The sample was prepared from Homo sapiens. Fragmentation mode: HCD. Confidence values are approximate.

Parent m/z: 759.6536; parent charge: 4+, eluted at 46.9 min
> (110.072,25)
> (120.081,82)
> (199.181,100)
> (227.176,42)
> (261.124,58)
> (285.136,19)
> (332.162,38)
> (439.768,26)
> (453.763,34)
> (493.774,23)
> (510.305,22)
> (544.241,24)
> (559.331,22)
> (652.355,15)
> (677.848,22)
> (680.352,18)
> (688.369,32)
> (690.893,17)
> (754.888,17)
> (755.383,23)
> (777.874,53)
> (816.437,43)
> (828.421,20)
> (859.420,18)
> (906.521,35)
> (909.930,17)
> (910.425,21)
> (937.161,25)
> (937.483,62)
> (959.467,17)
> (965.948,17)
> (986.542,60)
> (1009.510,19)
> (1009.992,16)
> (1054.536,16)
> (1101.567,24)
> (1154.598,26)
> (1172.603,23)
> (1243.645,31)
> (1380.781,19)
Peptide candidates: {"LIISDRAHLVFDFHQAVDGLQEVQRQ(+0.98)": "30%", "LIISDRAHLVFDFHQAVDGLQ(+0.98)EVQRQ": "30%", "LIISDRAHLVFDFHQAVDGLQEVQ(+0.98)RQ": "25%"}
These differ only in where the modification sits.
Source protein: Adenylosuccinate synthetase isozyme 1 (ADSS1, Q8N142); Location: 128-153; Organism: Homo sapiens
Peak identities for the first candidate:
mz,ion
110.072,imm H
120.081,imm F
199.181,a_2
227.176,b_2
285.136,int FH
453.763,b_8(2+)
510.305,b_9(2+)
677.848,y_12-17(2+)
690.893,b_12(2+)
754.888,y_13(2+)
755.383,parent-17(4+)
828.421,y_14(2+)
906.521,b_8
937.161,y_24(3+)
959.467,y_16(2+)
1154.598,y_10-18
1172.603,y_10
1243.645,y_11
1380.781,b_12